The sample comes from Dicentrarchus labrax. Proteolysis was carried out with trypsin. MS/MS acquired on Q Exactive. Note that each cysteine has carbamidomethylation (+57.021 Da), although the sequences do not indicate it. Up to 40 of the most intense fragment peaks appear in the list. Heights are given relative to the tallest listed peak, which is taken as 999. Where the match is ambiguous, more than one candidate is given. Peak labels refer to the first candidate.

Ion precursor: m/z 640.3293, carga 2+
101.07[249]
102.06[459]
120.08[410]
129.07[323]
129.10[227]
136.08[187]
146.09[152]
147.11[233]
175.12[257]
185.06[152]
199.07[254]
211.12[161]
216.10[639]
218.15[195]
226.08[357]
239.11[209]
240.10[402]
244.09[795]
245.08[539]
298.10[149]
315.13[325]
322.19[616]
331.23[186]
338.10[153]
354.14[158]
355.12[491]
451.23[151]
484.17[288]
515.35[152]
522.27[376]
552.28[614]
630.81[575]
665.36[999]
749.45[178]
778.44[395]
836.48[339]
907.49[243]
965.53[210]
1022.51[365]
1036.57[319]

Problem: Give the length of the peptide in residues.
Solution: Number of residues: 12.

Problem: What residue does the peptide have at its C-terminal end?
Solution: Lysine, i.e. K.

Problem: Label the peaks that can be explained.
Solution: 147.11 y1 | 218.15 y2 | 331.23 y3 | 515.35 y5 | 749.45 y7 | 836.48 y8 | 965.53 y9 | 1036.57 y10 | 244.09 b2 | 315.13 b3 | 129.10 y1-H2O | 226.08 b2-H2O | 298.10 b3-NH3 | 216.10 a2 | 102.06 imm. E | 120.08 imm. F

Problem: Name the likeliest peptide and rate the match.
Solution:
- NEAESSFALLAK, 99%

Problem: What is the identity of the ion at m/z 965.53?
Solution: You are looking at y9 at m/z 965.53, which corresponds to the last 9 residues (ESSFALLAK), charge 1+.

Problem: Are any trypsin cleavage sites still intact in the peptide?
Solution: None.